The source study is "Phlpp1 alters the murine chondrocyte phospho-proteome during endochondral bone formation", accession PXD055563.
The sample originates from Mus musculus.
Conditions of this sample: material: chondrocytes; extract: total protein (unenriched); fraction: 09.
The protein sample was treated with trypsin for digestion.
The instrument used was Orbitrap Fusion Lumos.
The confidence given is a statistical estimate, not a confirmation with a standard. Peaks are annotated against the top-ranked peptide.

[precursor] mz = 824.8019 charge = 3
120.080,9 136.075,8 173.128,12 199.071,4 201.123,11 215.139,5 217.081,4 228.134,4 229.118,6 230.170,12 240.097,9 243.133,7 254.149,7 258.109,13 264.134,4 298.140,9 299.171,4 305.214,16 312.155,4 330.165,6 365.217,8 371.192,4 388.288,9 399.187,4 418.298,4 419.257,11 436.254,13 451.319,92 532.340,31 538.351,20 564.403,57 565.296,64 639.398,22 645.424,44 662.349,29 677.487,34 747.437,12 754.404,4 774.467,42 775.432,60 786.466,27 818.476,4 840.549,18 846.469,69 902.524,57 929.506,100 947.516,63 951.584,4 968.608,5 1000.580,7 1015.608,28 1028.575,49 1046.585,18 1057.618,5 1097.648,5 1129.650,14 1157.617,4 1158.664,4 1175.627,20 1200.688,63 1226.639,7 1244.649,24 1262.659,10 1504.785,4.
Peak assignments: 451.319 is y1+; 564.403 is y2+; 677.487 is y3+; 840.549 is y4+; 968.608 is y5+; 1097.648 is y6+; 436.254 is b1+; 565.296 is b2+; 662.349 is b3+; 775.432 is b4+; 846.469 is b5+; 947.516 is b6+; 1046.585 is b7+; 1175.627 is b8+; 1262.659 is b9+; 1504.785 is b11+; 951.584 is y5-NH3+; 929.506 is b6-H2O+; 1028.575 is b7-H2O+; 1157.617 is b8-H2O+; 1244.649 is b9-H2O+; 747.437 is a4+; 818.476 is a5+; 173.128 is internal TV-CO; 199.071 is internal ES-H2O; 201.123 is internal TV; 215.139 is internal LE-CO; 217.081 is internal ES; 229.118 is internal VE; 240.097 is internal EQ-H2O; 243.133 is internal LE; 258.109 is internal EQ; 312.155 is internal TVE-H2O; 330.165 is internal TVE; 371.192 is internal LEQ; 136.075 is immonium Y; 305.214 is tag ion
Suggested sequence: [TMTpro]-MEPLATVESLEQYLLK[TMTpro] (0.99)
Modified residues: a TMTpro tag on the N-terminus and a TMTpro tag on K16; Precursor mass error: -0.2 ppm; Matched intensity: 65%; Bond coverage: 15 of 15; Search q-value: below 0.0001; Taxon: Mus musculus; Stretches of unproven order: none
Apparently also in the isolation window: [TMTpro]-NILEQINALTGTLFTSK[TMTpro] [z=3] - 532.340 is b2+; 538.351 is y2+; 639.398 is y3+; 645.424 is b3+; 774.467 is b4+; 786.466 is y4+; 902.524 is b5+; 1015.608 is b6+; 1057.618 is y7+; 1129.650 is b7+; 1158.664 is y8+; 1200.688 is b8+